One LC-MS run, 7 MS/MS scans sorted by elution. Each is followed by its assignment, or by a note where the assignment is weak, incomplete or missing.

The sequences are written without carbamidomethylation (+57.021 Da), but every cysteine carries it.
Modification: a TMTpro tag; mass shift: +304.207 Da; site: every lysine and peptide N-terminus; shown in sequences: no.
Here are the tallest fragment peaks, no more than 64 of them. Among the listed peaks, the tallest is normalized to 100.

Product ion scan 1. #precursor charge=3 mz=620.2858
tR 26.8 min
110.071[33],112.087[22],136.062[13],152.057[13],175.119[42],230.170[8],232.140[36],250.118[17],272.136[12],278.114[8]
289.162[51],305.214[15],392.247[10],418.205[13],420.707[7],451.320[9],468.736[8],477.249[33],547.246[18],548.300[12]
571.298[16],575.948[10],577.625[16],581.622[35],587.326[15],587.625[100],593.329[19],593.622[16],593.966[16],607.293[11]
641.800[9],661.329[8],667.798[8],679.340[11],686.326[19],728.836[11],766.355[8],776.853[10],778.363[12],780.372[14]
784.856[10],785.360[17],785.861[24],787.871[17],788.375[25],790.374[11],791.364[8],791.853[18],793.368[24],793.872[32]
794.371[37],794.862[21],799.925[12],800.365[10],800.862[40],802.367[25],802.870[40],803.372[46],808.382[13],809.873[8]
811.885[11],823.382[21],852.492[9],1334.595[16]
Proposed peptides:
  SSS(ph)MELHREENR: 80%
  SS(ph)SMELHREENR: 15%
From protein: DENN domain-containing protein 4C (DENND4C, Q5VZ89); Protein positions: 1250-1261
Labelled peaks for the leading candidate:
110.071[33] = H immonium,112.087[22] = R-NH3 immonium,136.062[13] = none,152.057[13] = none,175.119[42] = y1,230.170[8] = none,232.140[36] = none,250.118[17] = none,272.136[12] = y2-NH3,278.114[8] = none
289.162[51] = y2,305.214[15] = cleaved tag,392.247[10] = b1,418.205[13] = y3,420.707[7] = y6++,451.320[9] = none,468.736[8] = y7-NH3++,477.249[33] = y7++,547.246[18] = y4,548.300[12] = b3-H3PO4
571.298[16] = none,575.948[10] = none,577.625[16] = none,581.622[35] = none,587.326[15] = none,587.625[100] = parent-H3PO4+++,593.329[19] = none,593.622[16] = none,593.966[16] = none,607.293[11] = y9++
641.800[9] = y10-H3PO4++,661.329[8] = none,667.798[8] = none,679.340[11] = b4-H3PO4,686.326[19] = y5-NH3,728.836[11] = none,766.355[8] = none,776.853[10] = none,778.363[12] = none,780.372[14] = none
784.856[10] = none,785.360[17] = none,785.861[24] = none,787.871[17] = none,788.375[25] = none,790.374[11] = none,791.364[8] = none,791.853[18] = none,793.368[24] = none,793.872[32] = none
794.371[37] = none,794.862[21] = none,799.925[12] = none,800.365[10] = none,800.862[40] = none,802.367[25] = none,802.870[40] = none,803.372[46] = none,808.382[13] = b5-H3PO4,809.873[8] = none
811.885[11] = none,823.382[21] = y6-NH3,852.492[9] = none,1334.595[16] = none

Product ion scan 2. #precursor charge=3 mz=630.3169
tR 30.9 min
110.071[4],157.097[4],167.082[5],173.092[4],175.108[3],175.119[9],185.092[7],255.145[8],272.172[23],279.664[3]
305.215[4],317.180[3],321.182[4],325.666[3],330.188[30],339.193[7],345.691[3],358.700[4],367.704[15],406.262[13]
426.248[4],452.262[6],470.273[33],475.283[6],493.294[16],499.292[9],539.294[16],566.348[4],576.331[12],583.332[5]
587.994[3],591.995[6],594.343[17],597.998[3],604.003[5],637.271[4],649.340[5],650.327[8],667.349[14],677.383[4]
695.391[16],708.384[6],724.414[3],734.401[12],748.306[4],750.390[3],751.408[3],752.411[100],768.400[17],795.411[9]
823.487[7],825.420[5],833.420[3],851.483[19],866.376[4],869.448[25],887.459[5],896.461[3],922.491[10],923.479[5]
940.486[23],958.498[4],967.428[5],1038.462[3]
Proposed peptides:
  TSTTGVATTQS(ph)PTPR: 90%
  TSTTGVATTQSPT(ph)PR: 5%
Molecular formula: C69[13C]7H131N20[15N]2O31P; Matched intensity: 69%; From protein: LIM domain only protein 7 (LMO7, Q8WWI1); Protein positions: 1576-1590; Stretches of unproven order: T9-Q10, P12-T13
Labelled peaks for the leading candidate:
110.071[4] = none,157.097[4] = internal GV,167.082[5] = none,173.092[4] = internal AT,175.108[3] = none,175.119[9] = y1,185.092[7] = none,255.145[8] = y2-NH3,272.172[23] = y2,279.664[3] = none
305.215[4] = cleaved tag,317.180[3] = none,321.182[4] = none,325.666[3] = none,330.188[30] = none,339.193[7] = none,345.691[3] = none,358.700[4] = none,367.704[15] = none,406.262[13] = b1
426.248[4] = none,452.262[6] = y4-H2O,470.273[33] = y4,475.283[6] = b2-H2O,493.294[16] = b2,499.292[9] = none,539.294[16] = y5-H3PO4,566.348[4] = a3,576.331[12] = b3-H2O,583.332[5] = none
587.994[3] = none,591.995[6] = none,594.343[17] = b3,597.998[3] = none,604.003[5] = none,637.271[4] = y5,649.340[5] = none,650.327[8] = none,667.349[14] = y6-H3PO4,677.383[4] = b4-H2O
695.391[16] = b4,708.384[6] = none,724.414[3] = a5,734.401[12] = b5-H2O,748.306[4] = y6-NH3,750.390[3] = none,751.408[3] = none,752.411[100] = b5,768.400[17] = y7-H3PO4,795.411[9] = none
823.487[7] = a6,825.420[5] = none,833.420[3] = none,851.483[19] = b6,866.376[4] = y7,869.448[25] = y8-H3PO4,887.459[5] = none,896.461[3] = none,922.491[10] = none,923.479[5] = none
940.486[23] = y9-H3PO4,958.498[4] = none,967.428[5] = y8,1038.462[3] = y9

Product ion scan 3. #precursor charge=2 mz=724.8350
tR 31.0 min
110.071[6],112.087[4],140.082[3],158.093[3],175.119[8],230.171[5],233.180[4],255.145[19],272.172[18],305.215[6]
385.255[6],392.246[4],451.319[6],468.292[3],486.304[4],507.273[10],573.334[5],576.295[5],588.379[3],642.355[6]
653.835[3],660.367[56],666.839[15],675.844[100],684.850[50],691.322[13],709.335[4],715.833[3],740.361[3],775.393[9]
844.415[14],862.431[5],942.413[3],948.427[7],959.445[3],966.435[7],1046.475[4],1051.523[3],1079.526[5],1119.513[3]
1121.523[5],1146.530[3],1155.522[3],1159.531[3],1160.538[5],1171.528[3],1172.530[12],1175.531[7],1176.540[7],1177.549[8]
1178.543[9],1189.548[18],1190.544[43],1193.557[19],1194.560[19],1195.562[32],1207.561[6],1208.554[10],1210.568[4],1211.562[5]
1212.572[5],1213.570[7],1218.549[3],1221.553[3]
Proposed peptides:
  SDS(ph)DSSTLPR: 99%
Molecular formula: C49[13C]7H95N14[15N]2O26P; Matched intensity: 46%; From protein: Protein WWC3 (WWC3, Q9ULE0); Protein positions: 1049-1058; Stretches of unproven order: none
Labelled peaks:
110.071[6] = none,112.087[4] = R-NH3 immonium,140.082[3] = none,158.093[3] = y1-NH3,175.119[8] = y1,230.171[5] = none,233.180[4] = none,255.145[19] = y2-NH3,272.172[18] = y2,305.215[6] = cleaved tag
385.255[6] = y3,392.246[4] = b1,451.319[6] = none,468.292[3] = y4-H2O,486.304[4] = y4,507.273[10] = b2,573.334[5] = y5,576.295[5] = b3-H3PO4,588.379[3] = none,642.355[6] = y6-H2O
653.835[3] = none,660.367[56] = y6,666.839[15] = none,675.844[100] = parent-H3PO4++,684.850[50] = none,691.322[13] = b4-H3PO4,709.335[4] = none,715.833[3] = parent-H2O++,740.361[3] = none,775.393[9] = y7
844.415[14] = y8-H3PO4,862.431[5] = none,942.413[3] = none,948.427[7] = none,959.445[3] = y9-H3PO4,966.435[7] = b7-H3PO4,1046.475[4] = none,1051.523[3] = none,1079.526[5] = b8-H3PO4,1119.513[3] = none
1121.523[5] = none,1146.530[3] = none,1155.522[3] = none,1159.531[3] = none,1160.538[5] = none,1171.528[3] = none,1172.530[12] = none,1175.531[7] = none,1176.540[7] = none,1177.549[8] = none
1178.543[9] = none,1189.548[18] = none,1190.544[43] = none,1193.557[19] = none,1194.560[19] = none,1195.562[32] = none,1207.561[6] = none,1208.554[10] = none,1210.568[4] = none,1211.562[5] = none
1212.572[5] = none,1213.570[7] = none,1218.549[3] = none,1221.553[3] = none

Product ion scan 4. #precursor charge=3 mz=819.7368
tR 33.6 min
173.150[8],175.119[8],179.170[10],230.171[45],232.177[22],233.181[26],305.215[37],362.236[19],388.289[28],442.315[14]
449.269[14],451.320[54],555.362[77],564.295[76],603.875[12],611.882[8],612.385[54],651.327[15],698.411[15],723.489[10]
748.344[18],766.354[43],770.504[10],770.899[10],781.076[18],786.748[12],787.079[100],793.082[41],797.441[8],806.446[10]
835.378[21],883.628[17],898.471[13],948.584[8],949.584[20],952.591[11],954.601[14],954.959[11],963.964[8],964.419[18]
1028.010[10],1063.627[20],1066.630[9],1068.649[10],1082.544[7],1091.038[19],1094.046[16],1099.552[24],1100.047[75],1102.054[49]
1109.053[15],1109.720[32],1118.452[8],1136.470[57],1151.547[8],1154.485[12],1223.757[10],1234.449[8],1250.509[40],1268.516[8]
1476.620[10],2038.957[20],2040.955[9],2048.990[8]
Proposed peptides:
  GSDSDS(ph)EGDNPEKK: 99%
Molecular formula: C80[13C]21H165N20[15N]6O41P; Matched intensity: 54%; From protein: Vacuolar protein sorting-associated protein 4A (VPS4A, Q9UN37); Protein positions: 94-107; Stretches of unproven order: S6-E7, G8-D9, P11-E12
Labelled peaks:
173.150[8] = none,175.119[8] = none,179.170[10] = none,230.171[45] = none,232.177[22] = none,233.181[26] = none,305.215[37] = cleaved tag,362.236[19] = b1,388.289[28] = none,442.315[14] = y2++
449.269[14] = b2,451.320[54] = y1,555.362[77] = y4++,564.295[76] = b3,603.875[12] = y5-NH3++,611.882[8] = none,612.385[54] = y5++,651.327[15] = b4,698.411[15] = y7++,723.489[10] = none
748.344[18] = b5-H2O,766.354[43] = b5,770.504[10] = none,770.899[10] = none,781.076[18] = none,786.748[12] = none,787.079[100] = parent-H3PO4+++,793.082[41] = none,797.441[8] = y9-H3PO4++,806.446[10] = none
835.378[21] = b6-H3PO4,883.628[17] = y2,898.471[13] = y11-H3PO4++,948.584[8] = none,949.584[20] = none,952.591[11] = none,954.601[14] = none,954.959[11] = b13-H3PO4++,963.964[8] = none,964.419[18] = b7-H3PO4
1028.010[10] = none,1063.627[20] = none,1066.630[9] = none,1068.649[10] = none,1082.544[7] = none,1091.038[19] = none,1094.046[16] = none,1099.552[24] = none,1100.047[75] = none,1102.054[49] = none
1109.053[15] = none,1109.720[32] = y4,1118.452[8] = none,1136.470[57] = b9-H3PO4,1151.547[8] = none,1154.485[12] = none,1223.757[10] = y5,1234.449[8] = b9,1250.509[40] = b10-H3PO4,1268.516[8] = none
1476.620[10] = none,2038.957[20] = none,2040.955[9] = none,2048.990[8] = none

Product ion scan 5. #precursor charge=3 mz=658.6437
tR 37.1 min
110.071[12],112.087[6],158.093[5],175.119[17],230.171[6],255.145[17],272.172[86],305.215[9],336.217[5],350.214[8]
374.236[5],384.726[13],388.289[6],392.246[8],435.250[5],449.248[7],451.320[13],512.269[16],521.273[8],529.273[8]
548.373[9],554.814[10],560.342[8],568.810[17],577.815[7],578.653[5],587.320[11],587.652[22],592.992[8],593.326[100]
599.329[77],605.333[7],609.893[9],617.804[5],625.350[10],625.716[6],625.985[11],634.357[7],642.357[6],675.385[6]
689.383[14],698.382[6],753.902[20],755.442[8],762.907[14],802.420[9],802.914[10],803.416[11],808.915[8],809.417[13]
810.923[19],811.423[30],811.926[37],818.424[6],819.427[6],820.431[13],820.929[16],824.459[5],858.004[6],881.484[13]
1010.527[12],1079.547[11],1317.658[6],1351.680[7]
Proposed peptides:
  RTHS(ph)EGS(ph)LLQEPR: 99%
Molecular formula: C70[13C]7H131N23[15N]2O31P2; Matched intensity: 27%; From protein: Regulator of G-protein signaling 3 (RGS3, P49796); Protein positions: 940-952; Stretches of unproven order: R1-H3, S4-S7, Q10-E11
Labelled peaks:
110.071[12] = H immonium,112.087[6] = R-NH3 immonium,158.093[5] = y1-NH3,175.119[17] = y1,230.171[6] = none,255.145[17] = y2-NH3,272.172[86] = y2,305.215[9] = cleaved tag,336.217[5] = none,350.214[8] = b3++
374.236[5] = none,384.726[13] = b4-H3PO4++,388.289[6] = none,392.246[8] = none,435.250[5] = none,449.248[7] = b5-H3PO4++,451.320[13] = none,512.269[16] = none,521.273[8] = none,529.273[8] = y4
548.373[9] = none,554.814[10] = none,560.342[8] = none,568.810[17] = none,577.815[7] = none,578.653[5] = none,587.320[11] = none,587.652[22] = none,592.992[8] = none,593.326[100] = none
599.329[77] = none,605.333[7] = none,609.893[9] = none,617.804[5] = b8-H3PO4++,625.350[10] = none,625.716[6] = none,625.985[11] = parent-H3PO4+++,634.357[7] = none,642.357[6] = y5,675.385[6] = none
689.383[14] = none,698.382[6] = none,753.902[20] = none,755.442[8] = y6,762.907[14] = none,802.420[9] = none,802.914[10] = none,803.416[11] = none,808.915[8] = none,809.417[13] = none
810.923[19] = none,811.423[30] = none,811.926[37] = none,818.424[6] = none,819.427[6] = none,820.431[13] = none,820.929[16] = none,824.459[5] = y7-H3PO4,858.004[6] = none,881.484[13] = y8-H3PO4
1010.527[12] = y9-H3PO4,1079.547[11] = none,1317.658[6] = none,1351.680[7] = none

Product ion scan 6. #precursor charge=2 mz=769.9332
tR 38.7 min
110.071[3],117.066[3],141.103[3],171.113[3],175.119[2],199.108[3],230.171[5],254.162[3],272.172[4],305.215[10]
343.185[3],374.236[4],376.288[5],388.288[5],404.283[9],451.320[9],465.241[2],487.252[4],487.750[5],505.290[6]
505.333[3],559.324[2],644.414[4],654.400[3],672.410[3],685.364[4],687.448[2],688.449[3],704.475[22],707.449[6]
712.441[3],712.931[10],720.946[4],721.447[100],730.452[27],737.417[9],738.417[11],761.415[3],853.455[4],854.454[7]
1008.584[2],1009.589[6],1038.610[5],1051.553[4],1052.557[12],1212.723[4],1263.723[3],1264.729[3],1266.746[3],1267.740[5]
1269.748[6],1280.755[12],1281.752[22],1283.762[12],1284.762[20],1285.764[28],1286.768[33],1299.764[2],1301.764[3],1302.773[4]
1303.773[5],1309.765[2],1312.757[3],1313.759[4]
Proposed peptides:
  VTYS(ph)PRK: 90%
Molecular formula: C54[13C]14H114N13[15N]4O20P; Matched intensity: 17%; From protein: Ubiquitin carboxyl-terminal hydrolase 47 (USP47, Q96K76); Protein positions: 1350-1356; Stretches of unproven order: Y3-S4, P5-R6
Labelled peaks:
110.071[3] = none,117.066[3] = none,141.103[3] = none,171.113[3] = none,175.119[2] = none,199.108[3] = none,230.171[5] = none,254.162[3] = none,272.172[4] = none,305.215[10] = cleaved tag
343.185[3] = none,374.236[4] = none,376.288[5] = a1,388.288[5] = none,404.283[9] = b1,451.320[9] = y1,465.241[2] = none,487.252[4] = none,487.750[5] = none,505.290[6] = none
505.333[3] = b2,559.324[2] = none,644.414[4] = none,654.400[3] = none,672.410[3] = none,685.364[4] = none,687.448[2] = y3-NH3,688.449[3] = none,704.475[22] = y3,707.449[6] = none
712.441[3] = none,712.931[10] = none,720.946[4] = parent-H3PO4++,721.447[100] = none,730.452[27] = none,737.417[9] = b4-H3PO4,738.417[11] = none,761.415[3] = parent-NH3++,853.455[4] = y4-H2O,854.454[7] = y4-NH3
1008.584[2] = none,1009.589[6] = none,1038.610[5] = none,1051.553[4] = none,1052.557[12] = none,1212.723[4] = none,1263.723[3] = none,1264.729[3] = none,1266.746[3] = none,1267.740[5] = none
1269.748[6] = none,1280.755[12] = none,1281.752[22] = none,1283.762[12] = none,1284.762[20] = none,1285.764[28] = none,1286.768[33] = none,1299.764[2] = none,1301.764[3] = none,1302.773[4] = none
1303.773[5] = none,1309.765[2] = none,1312.757[3] = none,1313.759[4] = none

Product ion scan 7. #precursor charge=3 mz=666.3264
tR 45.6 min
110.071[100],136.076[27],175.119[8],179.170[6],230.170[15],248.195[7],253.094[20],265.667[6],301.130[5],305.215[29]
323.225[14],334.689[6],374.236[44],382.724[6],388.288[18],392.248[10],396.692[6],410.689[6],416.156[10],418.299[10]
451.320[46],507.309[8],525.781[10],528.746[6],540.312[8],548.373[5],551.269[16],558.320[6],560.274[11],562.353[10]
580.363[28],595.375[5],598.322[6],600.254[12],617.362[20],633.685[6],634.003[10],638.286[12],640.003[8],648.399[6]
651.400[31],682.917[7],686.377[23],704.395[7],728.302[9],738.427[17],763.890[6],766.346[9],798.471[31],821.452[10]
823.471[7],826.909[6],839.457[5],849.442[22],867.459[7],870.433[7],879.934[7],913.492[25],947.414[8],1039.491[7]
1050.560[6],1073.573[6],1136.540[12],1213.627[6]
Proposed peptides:
  S(ph)PSQYHDFAEK: 95%
Molecular formula: C74[13C]14H132N17[15N]4O29P; Matched intensity: 57%; From protein: Transcription factor 20 (TCF20, Q9UGU0); Protein positions: 1005-1015; Stretches of unproven order: S1-Q4
Labelled peaks:
110.071[100] = H immonium,136.076[27] = Y immonium,175.119[8] = none,179.170[6] = none,230.170[15] = none,248.195[7] = none,253.094[20] = internal HD,265.667[6] = none,301.130[5] = internal YH,305.215[29] = cleaved tag
323.225[14] = none,334.689[6] = none,374.236[44] = none,382.724[6] = none,388.288[18] = none,392.248[10] = none,396.692[6] = none,410.689[6] = none,416.156[10] = internal YHD,418.299[10] = none
451.320[46] = y1,507.309[8] = none,525.781[10] = y6++,528.746[6] = none,540.312[8] = none,548.373[5] = none,551.269[16] = b7-H3PO4++,558.320[6] = b3-H3PO4,560.274[11] = none,562.353[10] = y2-H2O
580.363[28] = y2,595.375[5] = none,598.322[6] = none,600.254[12] = b7++,617.362[20] = none,633.685[6] = none,634.003[10] = none,638.286[12] = b3-H2O,640.003[8] = none,648.399[6] = none
651.400[31] = y3,682.917[7] = none,686.377[23] = b4-H3PO4,704.395[7] = none,728.302[9] = internal PSQYHD,738.427[17] = none,763.890[6] = none,766.346[9] = b4-H2O,798.471[31] = y4,821.452[10] = none
823.471[7] = none,826.909[6] = none,839.457[5] = none,849.442[22] = b5-H3PO4,867.459[7] = none,870.433[7] = none,879.934[7] = none,913.492[25] = y5,947.414[8] = b5,1039.491[7] = none
1050.560[6] = y6,1073.573[6] = none,1136.540[12] = none,1213.627[6] = y7

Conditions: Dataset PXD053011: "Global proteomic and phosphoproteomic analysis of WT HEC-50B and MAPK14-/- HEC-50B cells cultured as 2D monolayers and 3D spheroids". The sample material stems from Homo sapiens. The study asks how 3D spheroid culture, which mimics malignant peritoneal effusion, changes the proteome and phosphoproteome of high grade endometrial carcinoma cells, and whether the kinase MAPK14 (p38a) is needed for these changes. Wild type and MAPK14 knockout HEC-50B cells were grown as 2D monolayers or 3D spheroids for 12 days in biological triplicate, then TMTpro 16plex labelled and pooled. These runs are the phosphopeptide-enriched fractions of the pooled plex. Conditions of this sample: strain: HEC-50B; material: cells; time: 12 days culture; extract: phosphopeptides (Fe-NTA enrichment); mixed conditions: wild type and MAPK14 knockout, 2D monolayer and 3D spheroid; fraction: 3. The digestion used trypsin. Peptides were fragmented with HCD and the spectra were recorded on Orbitrap Exploris 480.